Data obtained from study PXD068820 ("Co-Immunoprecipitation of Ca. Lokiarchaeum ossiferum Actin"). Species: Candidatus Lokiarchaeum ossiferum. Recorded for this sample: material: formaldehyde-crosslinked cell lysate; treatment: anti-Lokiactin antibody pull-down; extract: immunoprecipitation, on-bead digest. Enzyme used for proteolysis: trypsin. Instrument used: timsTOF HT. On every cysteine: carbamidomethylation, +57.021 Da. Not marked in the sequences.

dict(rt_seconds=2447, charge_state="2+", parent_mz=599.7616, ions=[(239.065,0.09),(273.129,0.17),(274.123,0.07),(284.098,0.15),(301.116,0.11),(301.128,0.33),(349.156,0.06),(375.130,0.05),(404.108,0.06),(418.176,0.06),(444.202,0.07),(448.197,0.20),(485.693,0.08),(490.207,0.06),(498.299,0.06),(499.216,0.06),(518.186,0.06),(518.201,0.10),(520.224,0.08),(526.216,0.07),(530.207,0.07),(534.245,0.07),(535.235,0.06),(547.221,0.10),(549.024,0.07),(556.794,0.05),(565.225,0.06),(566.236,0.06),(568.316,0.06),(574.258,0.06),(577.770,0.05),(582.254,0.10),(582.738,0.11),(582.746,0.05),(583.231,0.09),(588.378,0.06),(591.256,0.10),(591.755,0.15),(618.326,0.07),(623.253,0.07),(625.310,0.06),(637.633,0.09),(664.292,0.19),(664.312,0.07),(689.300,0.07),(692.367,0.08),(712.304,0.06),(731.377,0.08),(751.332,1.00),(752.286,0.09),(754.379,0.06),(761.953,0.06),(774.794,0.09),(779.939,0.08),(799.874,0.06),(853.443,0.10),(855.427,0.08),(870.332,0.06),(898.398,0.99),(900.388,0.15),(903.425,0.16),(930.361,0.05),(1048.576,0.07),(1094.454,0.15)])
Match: NWFSVEECK
Chance of being right: 0.99
Matched intensity: 45% | Protein: SCP2 domain-containing protein (NEF87_004757, A0ABY6I1M3) | Taxon: Candidatus Lokiarchaeum | Neutral mass: 1197.509 Da
What each peak is: b2-NH3 = 284.10, b2 = 301.13, y3-H2O = 418.18, b3 = 448.20, b4-NH3 = 518.20, b4 = 535.24, y4-H2O = 547.22, y4 = 565.23, p-NH3²⁺ = 591.26, y5 = 664.29, y6 = 751.33, y7 = 898.40